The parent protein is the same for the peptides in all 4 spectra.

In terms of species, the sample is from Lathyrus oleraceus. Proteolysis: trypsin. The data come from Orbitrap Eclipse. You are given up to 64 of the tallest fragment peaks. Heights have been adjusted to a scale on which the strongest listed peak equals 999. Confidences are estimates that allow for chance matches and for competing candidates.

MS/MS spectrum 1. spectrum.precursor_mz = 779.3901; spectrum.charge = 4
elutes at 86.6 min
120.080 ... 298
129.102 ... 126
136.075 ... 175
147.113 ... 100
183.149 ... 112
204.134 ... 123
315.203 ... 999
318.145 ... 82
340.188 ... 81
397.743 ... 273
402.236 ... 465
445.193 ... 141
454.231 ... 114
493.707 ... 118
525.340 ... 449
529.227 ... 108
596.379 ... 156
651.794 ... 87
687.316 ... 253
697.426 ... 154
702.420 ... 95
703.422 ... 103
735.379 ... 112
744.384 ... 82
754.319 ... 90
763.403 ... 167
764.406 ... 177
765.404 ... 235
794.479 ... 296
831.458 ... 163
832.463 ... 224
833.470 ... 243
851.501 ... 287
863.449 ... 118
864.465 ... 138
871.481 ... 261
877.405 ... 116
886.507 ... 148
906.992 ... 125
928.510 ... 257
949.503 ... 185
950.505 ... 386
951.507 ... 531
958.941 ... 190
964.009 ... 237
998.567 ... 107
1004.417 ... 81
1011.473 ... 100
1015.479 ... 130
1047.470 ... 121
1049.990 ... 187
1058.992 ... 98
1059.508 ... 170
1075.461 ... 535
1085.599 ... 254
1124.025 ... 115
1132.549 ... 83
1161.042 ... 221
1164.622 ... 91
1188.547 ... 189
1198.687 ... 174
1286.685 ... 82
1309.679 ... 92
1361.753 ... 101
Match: TSFRDM[+15.9949]YSALNAVSGHYISFGPTAPIPAK, very high
Assigned peaks:
mz,ion
120.08,imm(F)
129.10,y1-H2O
136.08,imm(Y)
147.11,y1
315.20,y3
318.15,b3-H2O
397.74,y8++
493.71,b8-H2O++
525.34,y5
529.23,b9-H2O++
596.38,y6
651.79,b11++
687.32,b12++
697.43,y7
754.32,b6
794.48,y8
851.50,y9
877.41,b16++
906.99,y18++
958.94,b17++
964.01,y19++
998.57,y10
1004.42,b8
1015.48,b18++
1049.99,b19-H2O++
1058.99,b19++
1075.46,b9
1085.60,y11
1124.03,b20-NH3++
1161.04,b21++
1188.55,b10
1198.69,y12
1361.75,y13
Likely interfering peptide: VFKDVIEPLENVSVTM[+15.9949]IPTGK, 3+, precursor 778.09. Ions: y2 204.13, y4 402.24, b6 702.42, y7 763.40, b7 831.46, b8 928.51, y9 949.50

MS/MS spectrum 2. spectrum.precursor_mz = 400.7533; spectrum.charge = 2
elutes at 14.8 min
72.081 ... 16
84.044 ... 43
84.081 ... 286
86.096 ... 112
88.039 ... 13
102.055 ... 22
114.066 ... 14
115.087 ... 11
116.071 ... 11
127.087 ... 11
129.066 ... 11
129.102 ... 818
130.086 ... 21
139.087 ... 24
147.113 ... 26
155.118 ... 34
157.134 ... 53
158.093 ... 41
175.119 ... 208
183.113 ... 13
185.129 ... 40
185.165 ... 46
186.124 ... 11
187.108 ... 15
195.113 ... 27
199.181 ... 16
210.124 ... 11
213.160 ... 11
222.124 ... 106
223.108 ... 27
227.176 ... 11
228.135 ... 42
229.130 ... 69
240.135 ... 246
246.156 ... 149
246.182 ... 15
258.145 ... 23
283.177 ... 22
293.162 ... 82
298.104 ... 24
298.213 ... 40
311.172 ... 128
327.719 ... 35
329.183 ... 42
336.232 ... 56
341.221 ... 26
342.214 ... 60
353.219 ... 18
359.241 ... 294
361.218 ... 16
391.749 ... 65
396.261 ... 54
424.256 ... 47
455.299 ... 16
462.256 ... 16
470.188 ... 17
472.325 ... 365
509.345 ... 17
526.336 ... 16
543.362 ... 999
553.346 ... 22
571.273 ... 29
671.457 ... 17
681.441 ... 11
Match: EKALLAR, very high
Assigned peaks:
mz,ion
84.04,imm(E-H2O)
84.08,imm(K-NH3)
86.10,imm(L/I)
102.06,a1
157.13,int. AL-CO
158.09,y1-NH3
175.12,y1
185.13,int. AL
199.18,int. LL-CO
227.18,int. LL
229.13,y2-NH3
240.14,b2-H2O
246.16,y2
258.15,b2
298.21,int. ALL
311.17,b3-H2O
327.72,y6-NH3++
329.18,b3
336.23,y6++
342.21,y3-NH3
359.24,y3
391.75,prec-H2O++
424.26,b4-H2O
455.30,y4-NH3
472.33,y4
526.34,y5-NH3
543.36,y5
671.46,y6

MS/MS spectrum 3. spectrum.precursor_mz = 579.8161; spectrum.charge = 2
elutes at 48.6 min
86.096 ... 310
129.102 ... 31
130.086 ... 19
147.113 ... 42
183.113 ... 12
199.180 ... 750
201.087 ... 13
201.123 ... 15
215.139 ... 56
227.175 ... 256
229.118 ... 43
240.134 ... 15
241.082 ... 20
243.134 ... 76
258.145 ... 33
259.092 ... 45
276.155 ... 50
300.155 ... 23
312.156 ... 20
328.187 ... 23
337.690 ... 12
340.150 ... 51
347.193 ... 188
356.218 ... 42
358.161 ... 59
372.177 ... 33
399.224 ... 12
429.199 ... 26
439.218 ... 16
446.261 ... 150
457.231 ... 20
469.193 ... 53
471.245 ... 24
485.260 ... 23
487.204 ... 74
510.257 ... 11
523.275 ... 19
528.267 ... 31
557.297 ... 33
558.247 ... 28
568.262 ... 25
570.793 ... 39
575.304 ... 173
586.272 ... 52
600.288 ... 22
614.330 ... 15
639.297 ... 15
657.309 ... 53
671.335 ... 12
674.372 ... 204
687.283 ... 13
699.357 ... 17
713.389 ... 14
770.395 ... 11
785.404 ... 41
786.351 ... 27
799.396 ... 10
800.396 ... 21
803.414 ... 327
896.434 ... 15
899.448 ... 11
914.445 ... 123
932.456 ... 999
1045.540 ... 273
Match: ILEEVEVAEK, very high
Assigned peaks:
mz,ion
86.10,imm(L/I)
129.10,y1-H2O
130.09,y1-NH3
147.11,y1
199.18,a2
201.09,int. AE
201.12,int. EV-CO
215.14,int. LE-CO
227.18,b2
229.12,int. EV
241.08,int. EE-H2O
243.13,int. LE
258.15,y2-H2O
259.09,int. EE
276.16,y2
300.16,int. EVA
328.19,int. VEV
337.69,y6++
340.15,int. EEV-H2O
347.19,y3
356.22,b3
358.16,int. EEV
372.18,int. LEE
399.22,int. VEVA
429.20,int. EVAE
446.26,y4
457.23,int. EVEV
471.25,int. LEEV
485.26,b4
487.20,int. EEVE
523.28,y9++
557.30,y5-H2O
575.30,y5
674.37,y6
785.40,y7-H2O
803.41,y7
914.45,y8-H2O
932.46,y8
1045.54,y9

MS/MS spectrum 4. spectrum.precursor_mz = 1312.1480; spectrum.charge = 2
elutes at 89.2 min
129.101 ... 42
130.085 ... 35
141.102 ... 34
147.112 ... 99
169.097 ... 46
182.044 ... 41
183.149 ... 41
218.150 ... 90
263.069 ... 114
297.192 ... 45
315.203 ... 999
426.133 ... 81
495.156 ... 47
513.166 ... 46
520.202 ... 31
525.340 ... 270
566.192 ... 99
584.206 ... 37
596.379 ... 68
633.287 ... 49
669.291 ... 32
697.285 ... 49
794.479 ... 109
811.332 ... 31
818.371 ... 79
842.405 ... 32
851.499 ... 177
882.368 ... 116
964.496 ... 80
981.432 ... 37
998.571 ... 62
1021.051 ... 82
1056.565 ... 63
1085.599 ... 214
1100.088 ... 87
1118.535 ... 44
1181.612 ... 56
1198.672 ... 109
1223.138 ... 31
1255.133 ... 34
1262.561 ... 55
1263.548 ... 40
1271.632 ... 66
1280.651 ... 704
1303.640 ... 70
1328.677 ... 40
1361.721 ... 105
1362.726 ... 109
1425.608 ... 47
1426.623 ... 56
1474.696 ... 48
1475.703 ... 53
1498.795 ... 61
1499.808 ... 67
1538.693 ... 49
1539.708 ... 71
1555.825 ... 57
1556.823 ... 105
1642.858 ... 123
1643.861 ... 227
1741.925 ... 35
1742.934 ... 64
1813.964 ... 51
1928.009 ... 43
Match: DM[+15.9949]YSALNAVSGHYISFGPTAPIPAK, very high
Assigned peaks:
mz,ion
129.10,y1-H2O
130.09,y1-NH3
141.10,int. AP-CO
147.11,y1
169.10,int. AP
218.15,y2
263.07,b2
297.19,y3-H2O
315.20,y3
426.13,b3
495.16,b4-H2O
513.17,b4
520.20,b5-CH4SO
525.34,y5
566.19,b5-H2O
584.21,b5
596.38,y6
633.29,b6-CH4SO
669.29,a6
697.29,b6
794.48,y8
811.33,b7
818.37,b8-CH4SO
851.50,y9
882.37,b8
981.43,b9
998.57,y10
1085.60,y11
1198.67,y12
1262.56,b12
1303.64,prec-NH3++
1425.61,b13
1426.62,b13 M+1
1474.70,b14-CH4SO
1475.70,b14-CH4SO M+1
1498.80,y14
1499.81,y14 M+1
1538.69,b14
1539.71,b14 M+1
1555.83,y15
1556.82,y15 M+1
1642.86,y16
1643.86,y16 M+1
1741.93,y17
1742.93,y17 M+1

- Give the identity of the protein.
  Photosystem II repair protein PSB27-H1, chloroplastic (KIW84_070972, A0A9D4VHL1, Pisum sativum).

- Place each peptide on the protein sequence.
  EKALLAR (115-121), TSFRDMYSALNAVSGHYISFGPTAPIPAK (122-150), DMYSALNAVSGHYISFGPTAPIPAK (126-150), ILEEVEVAEK (155-164).

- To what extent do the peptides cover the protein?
  27% of the sequence (46 out of 170 residues).